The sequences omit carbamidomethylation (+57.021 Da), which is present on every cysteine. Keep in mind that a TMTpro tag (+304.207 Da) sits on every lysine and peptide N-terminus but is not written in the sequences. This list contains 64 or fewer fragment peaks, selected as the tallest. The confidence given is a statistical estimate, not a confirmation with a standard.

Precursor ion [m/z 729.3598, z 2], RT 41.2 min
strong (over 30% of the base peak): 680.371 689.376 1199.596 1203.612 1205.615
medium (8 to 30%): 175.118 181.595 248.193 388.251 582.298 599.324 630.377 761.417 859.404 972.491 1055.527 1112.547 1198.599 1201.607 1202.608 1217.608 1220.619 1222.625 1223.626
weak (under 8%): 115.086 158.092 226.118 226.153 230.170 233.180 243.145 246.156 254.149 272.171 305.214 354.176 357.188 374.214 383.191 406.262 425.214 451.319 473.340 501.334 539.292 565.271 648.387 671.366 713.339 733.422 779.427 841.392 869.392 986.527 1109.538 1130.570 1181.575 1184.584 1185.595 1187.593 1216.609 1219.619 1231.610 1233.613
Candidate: T[Phospho]IEMPQQAR
ID confidence: 99%
Mods: phosphorylation on T1; Chemical formula: C52[13C]7H102N15[15N]2O21PS; Theoretical neutral mass: 1456.7070 Da; Precursor error: -1.3 ppm; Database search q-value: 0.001; Species: Mus musculus; Precursor neutral mass: 1456.705 Da; Cleavage: one end was not made by the enzyme
Labelled peaks: {"158.09": "y1-NH3", "175.12": "y1", "246.16": "y2", "305.21": "whole tag", "354.18": "internal PQQ", "357.19": "y3-NH3", "374.21": "y3", "425.21": "internal PQQA", "501.33": "b2-H3PO4", "582.30": "y5-NH3", "630.38": "b3-H3PO4", "680.37": "p-H3PO4 2+", "713.34": "y6-NH3", "761.42": "b4-H3PO4", "841.39": "b4-H2O", "859.40": "b4", "972.49": "y8", "986.53": "b6-H3PO4"}

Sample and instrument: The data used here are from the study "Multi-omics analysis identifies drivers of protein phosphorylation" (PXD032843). Sample organism: Mus musculus. Recorded for this sample: strain: Collaborative Cross strains (mixed in multiplex); material: heart; treatment: fasted 6 hours; extract: Fe-NTA phosphopeptide enrichment; multiplexed samples: male and female mice of 58 Collaborative Cross strains plus pooled reference. The peptides result from digestion with trypsin. Fragmentation was carried out by HCD.